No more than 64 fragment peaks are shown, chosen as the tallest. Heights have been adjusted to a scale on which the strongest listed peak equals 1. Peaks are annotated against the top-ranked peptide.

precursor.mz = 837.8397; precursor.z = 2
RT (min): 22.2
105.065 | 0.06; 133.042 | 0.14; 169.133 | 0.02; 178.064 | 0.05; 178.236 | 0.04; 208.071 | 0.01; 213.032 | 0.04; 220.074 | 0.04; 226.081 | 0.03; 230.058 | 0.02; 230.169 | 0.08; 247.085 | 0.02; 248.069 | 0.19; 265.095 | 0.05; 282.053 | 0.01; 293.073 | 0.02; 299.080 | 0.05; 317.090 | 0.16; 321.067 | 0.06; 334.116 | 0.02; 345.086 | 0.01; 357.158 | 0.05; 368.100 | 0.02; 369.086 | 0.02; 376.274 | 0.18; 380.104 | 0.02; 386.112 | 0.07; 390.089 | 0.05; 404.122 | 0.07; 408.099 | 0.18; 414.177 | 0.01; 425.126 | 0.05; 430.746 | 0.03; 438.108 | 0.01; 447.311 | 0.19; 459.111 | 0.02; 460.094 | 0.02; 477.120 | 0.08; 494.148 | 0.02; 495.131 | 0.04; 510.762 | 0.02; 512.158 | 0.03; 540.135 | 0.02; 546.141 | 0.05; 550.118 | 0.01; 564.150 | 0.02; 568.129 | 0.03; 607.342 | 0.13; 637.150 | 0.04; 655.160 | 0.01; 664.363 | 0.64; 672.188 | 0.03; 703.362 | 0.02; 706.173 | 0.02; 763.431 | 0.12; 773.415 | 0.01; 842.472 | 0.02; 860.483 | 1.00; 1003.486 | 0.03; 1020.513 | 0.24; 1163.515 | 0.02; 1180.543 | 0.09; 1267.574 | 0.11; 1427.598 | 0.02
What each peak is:
376.274 → y1
447.311 → y2
607.342 → y3
664.363 → y4
763.431 → y5
860.483 → y6
430.746 → y6^2+
1020.513 → y7
510.762 → y7^2+
1180.543 → y8
1267.574 → y9
1427.598 → y10
248.069 → b2
408.099 → b3
495.131 → b4
655.160 → b5
1003.486 → y7-NH3
1163.515 → y8-NH3
230.058 → b2-H2O
390.089 → b3-H2O
477.120 → b4-H2O
637.150 → b5-H2O
220.074 → a2
380.104 → a3
293.073 → internal C[+57.0215]C[+57.0215]-CO
321.067 → internal C[+57.0215]C[+57.0215]
357.158 → internal C[+57.0215]PV
414.177 → internal C[+57.0215]PVG
568.129 → internal C[+57.0215]C[+57.0215]SC[+57.0215]
133.042 → immonium C(cam)
230.169 → tag ion
Call: SC[+57.0215]C[+57.0215]SC[+57.0215]C[+57.0215]PVGC[+57.0215]AK[+229.1629] 99%
Modified residues: carbamidomethylation on C2, carbamidomethylation on C3, carbamidomethylation on C5, carbamidomethylation on C6, carbamidomethylation on C10 and a TMT 6/10/11-plex tag on K12
Formula: C60[13C]4H108N19[15N]O22S5
Bonds covered: 10 of 11

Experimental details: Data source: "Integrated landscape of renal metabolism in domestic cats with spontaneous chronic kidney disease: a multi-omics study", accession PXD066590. The analysed material came from Felis catus. The sample: material: kidney cortex. The protein sample was treated with trypsin for digestion. Data were collected on Orbitrap Fusion Lumos.